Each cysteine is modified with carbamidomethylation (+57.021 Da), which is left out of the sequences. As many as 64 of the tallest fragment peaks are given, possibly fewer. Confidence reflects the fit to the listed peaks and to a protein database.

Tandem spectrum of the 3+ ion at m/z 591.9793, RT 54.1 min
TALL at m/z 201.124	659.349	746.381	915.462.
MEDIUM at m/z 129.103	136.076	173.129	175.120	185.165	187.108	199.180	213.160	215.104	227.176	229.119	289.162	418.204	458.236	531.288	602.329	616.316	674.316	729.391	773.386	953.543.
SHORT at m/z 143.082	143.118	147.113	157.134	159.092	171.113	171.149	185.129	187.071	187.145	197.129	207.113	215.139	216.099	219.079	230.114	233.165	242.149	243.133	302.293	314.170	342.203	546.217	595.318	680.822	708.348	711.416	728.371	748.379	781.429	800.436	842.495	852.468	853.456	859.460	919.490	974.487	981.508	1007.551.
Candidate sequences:
1) AAVKDMIADISGALENR - 99%
PTMs: none | Elemental formula: C74H128N22O26S | Calculated monoisotopic mass: 1772.9091 Da | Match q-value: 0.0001 | Precursor neutral mass: 1772.916 Da | Order taken from the database: K4-M6
Annotation: 175.120 = y1 | 289.162 = y2 | 418.204 = y3 | 531.288 = y4 | 602.329 = y5 | 659.349 = y6 | 746.381 = y7 | 859.460 = y8 | 974.487 = y9 | 143.082 = b2 | 242.149 = b3 | 616.316 = b6 | 729.391 = b7 | 800.436 = b8 | 915.462 = b9 | 458.236 = b9(2+) | 728.371 = y7-H2O | 143.118 = int(AV-CO) | 157.134 = int(IA-CO) | 171.113 = int(AV) | 173.129 = int(IS-CO) | 185.129 = int(IA) | 187.071 = int(AD) | 201.124 = int(IS) | 215.139 = int(LE-CO) | 216.099 = int(SGA) | 229.119 = int(DI) | 243.133 = int(LE) | 314.170 = int(ALE)

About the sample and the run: Enzyme: trypsin.